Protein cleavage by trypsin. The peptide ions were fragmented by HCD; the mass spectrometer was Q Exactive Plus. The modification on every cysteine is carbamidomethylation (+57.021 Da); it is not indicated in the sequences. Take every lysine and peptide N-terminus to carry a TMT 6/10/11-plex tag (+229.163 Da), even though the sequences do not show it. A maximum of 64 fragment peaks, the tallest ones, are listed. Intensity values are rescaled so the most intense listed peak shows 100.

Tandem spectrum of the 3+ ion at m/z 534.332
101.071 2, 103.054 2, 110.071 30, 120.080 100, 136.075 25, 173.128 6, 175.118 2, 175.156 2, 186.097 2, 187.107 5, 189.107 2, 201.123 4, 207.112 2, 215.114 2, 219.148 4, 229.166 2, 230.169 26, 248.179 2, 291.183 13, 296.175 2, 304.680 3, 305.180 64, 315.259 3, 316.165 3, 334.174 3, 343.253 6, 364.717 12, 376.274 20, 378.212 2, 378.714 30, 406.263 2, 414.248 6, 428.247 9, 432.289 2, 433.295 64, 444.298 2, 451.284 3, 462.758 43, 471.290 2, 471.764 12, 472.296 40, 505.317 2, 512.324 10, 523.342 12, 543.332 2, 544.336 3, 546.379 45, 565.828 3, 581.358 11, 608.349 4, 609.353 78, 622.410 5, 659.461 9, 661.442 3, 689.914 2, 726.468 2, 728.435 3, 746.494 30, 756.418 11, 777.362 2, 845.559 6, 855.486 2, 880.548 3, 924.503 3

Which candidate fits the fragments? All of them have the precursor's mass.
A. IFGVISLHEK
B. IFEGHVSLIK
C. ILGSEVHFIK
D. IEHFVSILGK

D. Matched b and y fragment ions: 3 for A, 2 for B, 2 for C and 15 for D.

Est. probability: 0.99
Fragment assignments: y1 = 376.274, y2 = 433.295, y3 = 546.379, y4 = 659.461, y5 = 746.494, y6 = 845.559, b1 = 343.253, b2 = 472.296, b3 = 609.353, b3^2+ = 305.180, b4 = 756.418, b4^2+ = 378.714, b5 = 855.486, b5^2+ = 428.247, b6^2+ = 471.764, b3-H2O^2+ = 296.175, b6-H2O = 924.503, b6-H2O^2+ = 462.758, a1 = 315.259, a2 = 444.298, a3 = 581.358, SI-CO internal = 173.128, VS internal = 187.107, SI internal = 201.123, FVS-H2O internal = 316.165, FVS internal = 334.174, imm. H = 110.071, imm. F = 120.080, intact tag = 230.169